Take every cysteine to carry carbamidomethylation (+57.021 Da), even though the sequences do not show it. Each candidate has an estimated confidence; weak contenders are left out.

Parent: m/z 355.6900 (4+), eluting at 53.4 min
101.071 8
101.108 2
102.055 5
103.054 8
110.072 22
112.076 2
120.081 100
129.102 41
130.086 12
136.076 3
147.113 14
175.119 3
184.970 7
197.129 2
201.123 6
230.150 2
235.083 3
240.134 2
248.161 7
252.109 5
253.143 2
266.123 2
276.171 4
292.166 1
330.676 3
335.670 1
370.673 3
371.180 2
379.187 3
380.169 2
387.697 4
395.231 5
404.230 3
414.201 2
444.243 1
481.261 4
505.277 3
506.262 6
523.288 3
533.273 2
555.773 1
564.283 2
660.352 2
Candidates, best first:
#1 FKQELNHQFTK	99%
Molecular formula: C65H98N18O18 | Monoisotopic mass: 1418.7306 Da | Bonds covered: 9 of 10 | Protein: E3 ubiquitin-protein ligase DTX3L (DTX3L, Q8TDB6) | Neutral mass: 1418.731 Da
Assigned peaks: immonium Q = 101.071, immonium K = 101.108, immonium E = 102.055, immonium H = 110.072, immonium F = 120.081, y1-H2O = 129.102, y1-NH3 = 130.086, y1 = 147.113, y2-H2O = 230.150, y2 = 248.161, internal-NH = 252.109, y4-H2O^2 = 253.143, internal-HQ = 266.123, b2 = 276.171, y5^2 = 330.676, y6-NH3^2 = 379.187, internal-NHQ = 380.169, y6^2 = 387.697, y3 = 395.231, b3 = 404.230, y7^2 = 444.243, y4-H2O = 505.277, y4-NH3 = 506.262, y4 = 523.288, b4 = 533.273, y9-NH3^2 = 564.283, y5 = 660.352

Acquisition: The specimen is from Homo sapiens. The sample: material: high-grade serous ovarian tumour tissue; clinical group: high-grade serous ovarian cancer. Cleavage enzyme: trypsin. Spectra were acquired by HCD fragmentation.